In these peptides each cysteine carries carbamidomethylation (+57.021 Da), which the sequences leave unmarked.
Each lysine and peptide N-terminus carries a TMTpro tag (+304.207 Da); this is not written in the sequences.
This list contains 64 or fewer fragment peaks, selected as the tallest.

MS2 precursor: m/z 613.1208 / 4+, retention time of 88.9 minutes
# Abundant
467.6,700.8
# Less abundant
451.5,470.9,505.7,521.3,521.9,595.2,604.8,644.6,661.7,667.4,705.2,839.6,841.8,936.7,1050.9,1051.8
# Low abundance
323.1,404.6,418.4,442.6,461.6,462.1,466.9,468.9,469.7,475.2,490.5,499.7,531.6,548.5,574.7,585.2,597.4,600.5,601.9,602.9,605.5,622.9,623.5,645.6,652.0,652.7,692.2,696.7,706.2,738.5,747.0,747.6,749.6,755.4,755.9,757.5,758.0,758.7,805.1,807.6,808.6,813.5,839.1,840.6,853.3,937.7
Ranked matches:
1) IILYENPNFTGKK | 99%
Modified residues: only the fixed ones; Formula: C96[13C]21H188N20[15N]6O29; Calculated mass: 2448.4562 Da; Mass error: -0.9 ppm; Backbone bonds with an ion: 11 of 12; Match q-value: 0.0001; Taxon: Mus musculus; Order not shown by the fragments: G11-K12
Peaks accounted for: b4++ = 404.6; b1+ = 418.4; y1+ = 451.5; y7+++ = 467.6; y3++ = 470.9; y8+++ = 505.7; b2+ = 531.6; b7++ = 574.7; y5++ = 595.2; b3+ = 644.6; b3+ 13C = 645.6; y6++ = 652.0; y7++ = 700.8; b9++ = 705.2; b4+ = 807.6; b4+ 13C = 808.6; b5+ = 936.7; b5+ 13C = 937.7; b6+ = 1050.9; b6+ 13C = 1051.8

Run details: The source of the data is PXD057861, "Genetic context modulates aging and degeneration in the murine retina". Taxon: Mus musculus. The enzyme used for digestion was trypsin. Which instrument and fragmentation? Orbitrap Eclipse and CID. Expect fragment mass errors of up to 0.5 m/z.